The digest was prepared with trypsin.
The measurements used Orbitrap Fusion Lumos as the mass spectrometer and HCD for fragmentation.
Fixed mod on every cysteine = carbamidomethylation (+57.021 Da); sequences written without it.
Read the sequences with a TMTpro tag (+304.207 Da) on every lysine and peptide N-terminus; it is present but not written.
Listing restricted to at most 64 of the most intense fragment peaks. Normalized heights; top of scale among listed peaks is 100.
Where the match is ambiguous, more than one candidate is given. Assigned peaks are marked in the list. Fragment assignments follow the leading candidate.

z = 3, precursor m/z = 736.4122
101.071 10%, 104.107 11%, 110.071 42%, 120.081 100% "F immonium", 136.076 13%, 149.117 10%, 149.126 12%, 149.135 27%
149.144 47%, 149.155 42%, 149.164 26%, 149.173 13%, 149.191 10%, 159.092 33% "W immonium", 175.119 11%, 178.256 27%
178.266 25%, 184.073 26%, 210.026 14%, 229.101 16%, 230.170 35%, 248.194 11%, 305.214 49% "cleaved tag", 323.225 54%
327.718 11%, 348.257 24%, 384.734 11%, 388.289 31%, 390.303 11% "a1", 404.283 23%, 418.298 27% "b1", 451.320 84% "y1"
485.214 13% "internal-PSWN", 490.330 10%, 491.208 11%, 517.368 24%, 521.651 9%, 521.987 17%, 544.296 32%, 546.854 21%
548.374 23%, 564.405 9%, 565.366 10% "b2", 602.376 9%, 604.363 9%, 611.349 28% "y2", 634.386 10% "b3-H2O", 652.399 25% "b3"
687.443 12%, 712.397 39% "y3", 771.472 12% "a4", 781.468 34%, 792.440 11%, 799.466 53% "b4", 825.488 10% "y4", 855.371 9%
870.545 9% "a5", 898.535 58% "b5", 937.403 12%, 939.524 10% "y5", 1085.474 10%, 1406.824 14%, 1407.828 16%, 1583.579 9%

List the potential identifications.
* LFSFVPSWNLTCK - confident

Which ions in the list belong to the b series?
b1, b2, b3, b4 and b5.

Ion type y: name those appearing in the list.
y1, y2, y3, y4 and y5.

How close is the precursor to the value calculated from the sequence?
A theoretical m/z of 736.4108 puts the error at +1.9 ppm.